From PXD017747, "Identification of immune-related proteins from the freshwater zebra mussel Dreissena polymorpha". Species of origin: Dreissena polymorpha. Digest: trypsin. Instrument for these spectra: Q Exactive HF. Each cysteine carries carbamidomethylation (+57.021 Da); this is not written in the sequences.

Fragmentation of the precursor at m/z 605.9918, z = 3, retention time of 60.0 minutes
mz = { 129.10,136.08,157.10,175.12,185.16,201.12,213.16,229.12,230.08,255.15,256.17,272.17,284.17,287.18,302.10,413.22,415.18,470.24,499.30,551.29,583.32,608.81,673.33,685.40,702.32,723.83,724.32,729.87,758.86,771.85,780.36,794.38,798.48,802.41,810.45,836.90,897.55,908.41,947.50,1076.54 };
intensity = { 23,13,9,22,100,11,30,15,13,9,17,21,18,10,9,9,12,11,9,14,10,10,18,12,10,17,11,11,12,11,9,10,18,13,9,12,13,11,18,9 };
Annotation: y2+ at 284.17 | y3+ at 413.22 | y4+ at 470.24 | y5+ at 583.32 | y7+ at 810.45 | y8+ at 947.50 | y9+ at 1076.54 | y14++ at 802.41 | b2+ at 213.16 | y1-H2O+ at 129.10 | b11-NH3++ at 608.81 | a2+ at 185.16 | int DAD at 302.10 | int LDAD at 415.18
Best candidate: VILDADLEHNILGEHK, 99%
Modifications: none | Matched intensity: 45% | Bond coverage: 8 of 15 | Observed mass: 1814.954 Da | Order not fixed by the main ion series: V1-I2, L3-L7, N10-I11, H15-K16